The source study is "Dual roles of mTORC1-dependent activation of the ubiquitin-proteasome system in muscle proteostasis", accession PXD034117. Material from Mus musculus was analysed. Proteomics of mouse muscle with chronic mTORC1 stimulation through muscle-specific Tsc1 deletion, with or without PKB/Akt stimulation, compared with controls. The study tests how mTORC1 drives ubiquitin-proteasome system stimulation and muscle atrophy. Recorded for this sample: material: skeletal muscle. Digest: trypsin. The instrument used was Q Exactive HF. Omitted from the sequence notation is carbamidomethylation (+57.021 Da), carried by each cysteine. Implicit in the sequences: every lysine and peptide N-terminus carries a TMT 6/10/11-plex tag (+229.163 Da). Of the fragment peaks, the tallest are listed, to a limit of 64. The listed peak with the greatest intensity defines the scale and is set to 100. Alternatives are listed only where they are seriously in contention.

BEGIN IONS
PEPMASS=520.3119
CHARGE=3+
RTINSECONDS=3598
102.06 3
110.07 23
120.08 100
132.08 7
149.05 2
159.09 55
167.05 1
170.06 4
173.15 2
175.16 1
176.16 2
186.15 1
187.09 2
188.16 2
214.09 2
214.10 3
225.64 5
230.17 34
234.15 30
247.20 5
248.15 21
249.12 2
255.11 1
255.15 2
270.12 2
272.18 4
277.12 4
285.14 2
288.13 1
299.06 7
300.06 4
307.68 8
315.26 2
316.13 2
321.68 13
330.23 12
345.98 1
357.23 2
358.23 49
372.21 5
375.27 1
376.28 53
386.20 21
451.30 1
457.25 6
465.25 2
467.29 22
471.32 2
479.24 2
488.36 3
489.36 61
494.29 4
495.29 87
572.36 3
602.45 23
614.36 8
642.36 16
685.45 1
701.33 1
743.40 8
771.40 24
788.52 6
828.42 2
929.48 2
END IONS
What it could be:
1) QHFEWLLK (confidence 99%)
Modified residues: only the fixed ones | Chemical formula: C70[13C]8H117N15[15N]2O16 | Theoretical neutral mass: 1557.9073 Da | Intensity explained: 83% | Backbone bonds with an ion: 7 of 7 | Residues whose order the peaks leave open: none
Peak labels:
E immonium	102.06
H immonium	110.07
F immonium	120.08
W immonium	159.09
tag ion	230.17
b2++	248.15
FE-CO internal	249.12
FE internal	277.12
HF internal	285.14
EW-CO internal	288.13
EW internal	316.13
b3++	321.68
a1+	330.23
b1+	358.23
y1+	376.28
b4++	386.20
a2+	467.29
b5++	479.24
y2+	489.36
b2+	495.29
y3+	602.45
a3+	614.36
b3+	642.36
a4+	743.40
b4+	771.40
y4+	788.52